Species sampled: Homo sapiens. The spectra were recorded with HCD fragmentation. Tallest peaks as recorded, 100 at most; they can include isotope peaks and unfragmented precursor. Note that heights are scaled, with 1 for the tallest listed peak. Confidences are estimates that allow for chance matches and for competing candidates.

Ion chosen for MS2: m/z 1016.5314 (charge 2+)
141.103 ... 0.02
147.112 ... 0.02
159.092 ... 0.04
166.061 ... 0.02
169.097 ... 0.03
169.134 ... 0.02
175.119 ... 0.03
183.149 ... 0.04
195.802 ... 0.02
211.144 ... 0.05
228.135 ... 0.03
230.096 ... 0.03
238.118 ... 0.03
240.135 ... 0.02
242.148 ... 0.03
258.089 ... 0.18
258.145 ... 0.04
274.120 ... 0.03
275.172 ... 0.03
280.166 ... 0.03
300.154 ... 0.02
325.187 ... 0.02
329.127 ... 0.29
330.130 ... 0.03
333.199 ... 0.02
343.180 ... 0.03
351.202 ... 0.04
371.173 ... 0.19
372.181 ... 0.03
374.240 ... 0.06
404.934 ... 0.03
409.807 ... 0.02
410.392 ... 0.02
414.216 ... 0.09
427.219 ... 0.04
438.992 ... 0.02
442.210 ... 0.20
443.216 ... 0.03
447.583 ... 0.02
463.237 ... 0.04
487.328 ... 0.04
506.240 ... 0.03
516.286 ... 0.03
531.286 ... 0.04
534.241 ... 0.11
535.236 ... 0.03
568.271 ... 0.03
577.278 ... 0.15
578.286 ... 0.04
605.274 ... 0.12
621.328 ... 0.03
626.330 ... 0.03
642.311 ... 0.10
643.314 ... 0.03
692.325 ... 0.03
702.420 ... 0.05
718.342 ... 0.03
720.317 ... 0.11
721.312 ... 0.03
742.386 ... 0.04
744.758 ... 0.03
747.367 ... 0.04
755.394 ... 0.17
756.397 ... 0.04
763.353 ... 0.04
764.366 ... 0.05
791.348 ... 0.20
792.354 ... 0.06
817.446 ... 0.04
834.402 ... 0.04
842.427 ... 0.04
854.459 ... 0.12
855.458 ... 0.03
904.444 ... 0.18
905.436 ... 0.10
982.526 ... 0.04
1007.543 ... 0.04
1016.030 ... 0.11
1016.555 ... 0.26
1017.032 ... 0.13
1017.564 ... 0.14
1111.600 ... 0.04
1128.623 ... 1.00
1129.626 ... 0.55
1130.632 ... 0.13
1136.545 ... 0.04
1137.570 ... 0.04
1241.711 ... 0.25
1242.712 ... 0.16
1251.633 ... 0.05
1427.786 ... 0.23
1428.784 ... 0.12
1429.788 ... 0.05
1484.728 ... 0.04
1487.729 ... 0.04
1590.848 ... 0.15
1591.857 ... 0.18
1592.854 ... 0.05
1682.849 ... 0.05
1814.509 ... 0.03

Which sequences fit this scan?
1. APC(cam)IYWLPLTDSQIVQK [confident, 99%]

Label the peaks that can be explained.
141.103: a2
147.112: y1
159.092: imm(W)
169.097: b2
183.149: int. LP-CO
211.144: int. LP
228.135: int. VQ
230.096: int. PC(cam)-CO
242.148: int. QI
258.089: int. PC(cam)
258.145: y2-NH3
274.120: int. C(cam)I
275.172: y2
329.127: b3
330.130: b3+i
371.173: int. PC(cam)I
374.240: y3
414.216: a4
427.219: int. PLTD
442.210: b4
443.216: b4+i
487.328: y4
516.286: y9²⁺
534.241: int. PC(cam)IY
577.278: a5
578.286: a5+i
605.274: b5
642.311: int. PLTDSQ
643.314: int. PLTDSQ+i
702.420: y6
720.317: int. PC(cam)IYW
791.348: b6
792.354: b6+i
817.446: y7
904.444: b7
1007.543: parent-H2O²⁺
1111.600: y10-NH3
1128.623: y10
1129.626: y10+i
1130.632: y10+2i
1241.711: y11
1242.712: y11+i
1427.786: y12
1428.784: y12+i
1429.788: y12+2i
1590.848: y13
1591.857: y13+i
1592.854: y13+2i

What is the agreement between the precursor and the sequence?
Theory gives m/z 1016.5322; the error is then -0.8 ppm.

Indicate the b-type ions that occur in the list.
b2, b3, b4, b5, b6 and b7.